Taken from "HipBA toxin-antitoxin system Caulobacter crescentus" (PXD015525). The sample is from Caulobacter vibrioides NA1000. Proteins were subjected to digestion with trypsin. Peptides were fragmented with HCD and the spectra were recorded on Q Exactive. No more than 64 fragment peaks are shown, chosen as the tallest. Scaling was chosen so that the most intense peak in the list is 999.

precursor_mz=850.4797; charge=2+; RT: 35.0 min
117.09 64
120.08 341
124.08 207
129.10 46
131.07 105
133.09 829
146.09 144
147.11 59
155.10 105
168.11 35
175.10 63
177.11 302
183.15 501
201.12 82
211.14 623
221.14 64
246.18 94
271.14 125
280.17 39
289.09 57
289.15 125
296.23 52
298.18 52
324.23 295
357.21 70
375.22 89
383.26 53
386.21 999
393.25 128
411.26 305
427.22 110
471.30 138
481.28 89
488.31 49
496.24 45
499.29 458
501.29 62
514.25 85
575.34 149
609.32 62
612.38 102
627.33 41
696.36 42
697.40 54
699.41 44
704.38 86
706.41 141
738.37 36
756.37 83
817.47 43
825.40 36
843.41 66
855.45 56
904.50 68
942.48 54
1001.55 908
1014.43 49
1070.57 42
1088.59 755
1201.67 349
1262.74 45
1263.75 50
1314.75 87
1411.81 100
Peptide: [+27.9949]-LFPLLSPSIESIEVK (confidence 85%)
Molecular formula: C80H130N16O24
Mass error: +0.3 ppm
Cleavages seen: 13 of 14
Protein: Large ribosomal subunit protein bL19 (rplS, P58167)
Ions assigned:
117.09 64 ?
120.08 341 immonium F
124.08 207 ?
129.10 46 y1-H2O
131.07 105 ?
133.09 829 ?
146.09 144 ?
147.11 59 y1
155.10 105 ?
168.11 35 ?
175.10 63 ?
177.11 302 ?
183.15 501 internal-PL-CO
201.12 82 internal-LS
211.14 623 internal-PL
221.14 64 ?
246.18 94 y2
271.14 125 b2-H2O
280.17 39 internal-LSP-H2O
289.09 57 ?
289.15 125 b2
296.23 52 ?
298.18 52 internal-LSP
324.23 295 internal-PLL
357.21 70 y3-H2O
375.22 89 y3
383.26 53 ?
386.21 999 b3
393.25 128 ?
411.26 305 internal-PLLS
427.22 110 internal-PSIE
471.30 138 a4
481.28 89 b4-H2O
488.31 49 y4
496.24 45 ?
499.29 458 b4
501.29 62 ?
514.25 85 internal-PSIES
575.34 149 y5
609.32 62 ?
612.38 102 b5
627.33 41 internal-PSIESI
696.36 42 ?
697.40 54 y13-H2O++
699.41 44 b6
704.38 86 y6
706.41 141 y13++
738.37 36 ?
756.37 83 ?
817.47 43 y7
825.40 36 ?
843.41 66 ?
855.45 56 ?
904.50 68 y8
942.48 54 ?
1001.55 908 y9
1014.43 49 ?
1070.57 42 y10-H2O
1088.59 755 y10
1201.67 349 y11
1262.74 45 ?
1263.75 50 ?
1314.75 87 y12
1411.81 100 y13